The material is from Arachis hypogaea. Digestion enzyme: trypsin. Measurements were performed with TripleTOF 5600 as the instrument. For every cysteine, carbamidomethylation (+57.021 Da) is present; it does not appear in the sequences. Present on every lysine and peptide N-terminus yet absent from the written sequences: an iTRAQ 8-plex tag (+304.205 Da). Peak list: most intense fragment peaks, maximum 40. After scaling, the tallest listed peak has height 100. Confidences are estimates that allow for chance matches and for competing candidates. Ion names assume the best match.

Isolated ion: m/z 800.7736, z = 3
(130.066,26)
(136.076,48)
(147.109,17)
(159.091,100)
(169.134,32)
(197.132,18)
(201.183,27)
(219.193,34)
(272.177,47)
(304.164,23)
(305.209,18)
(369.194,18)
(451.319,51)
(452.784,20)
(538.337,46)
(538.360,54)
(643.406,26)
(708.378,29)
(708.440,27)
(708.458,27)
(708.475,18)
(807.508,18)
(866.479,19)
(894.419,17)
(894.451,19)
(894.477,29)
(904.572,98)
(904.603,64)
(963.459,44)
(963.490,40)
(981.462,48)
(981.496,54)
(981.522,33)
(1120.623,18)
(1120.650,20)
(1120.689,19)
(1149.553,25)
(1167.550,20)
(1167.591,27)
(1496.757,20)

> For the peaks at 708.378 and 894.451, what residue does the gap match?
The observed gap, 186.073, agrees with the residue mass of tryptophan (W), 186.079.

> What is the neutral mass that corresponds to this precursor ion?
Computed: 2399.299 Da. Method: (m/z − 1.00728) × 3.

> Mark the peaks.
y1 (451.319), y2 (538.360), y4 (708.458), y5 (807.508), y6 (904.572), y6²⁺ (452.784), y8 (1120.650), b5 (708.378), b6 (894.451), b7 (981.496), b8 (1167.591), b11 (1496.757), y13-H2O²⁺ (866.479), b7-H2O (963.490), b8-H2O (1149.553), Imm-W (159.091)

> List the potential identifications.
ASTSGWSWISEPVGISK 99%

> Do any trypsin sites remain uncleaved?
No site was missed.

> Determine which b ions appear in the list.
b5, b6, b7, b8 and b11.

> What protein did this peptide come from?
Beta-galactosidase (Ahy_A08g039298, A0A445BVV8), residues 455 to 471 (not unique: other genes encoding it, 1).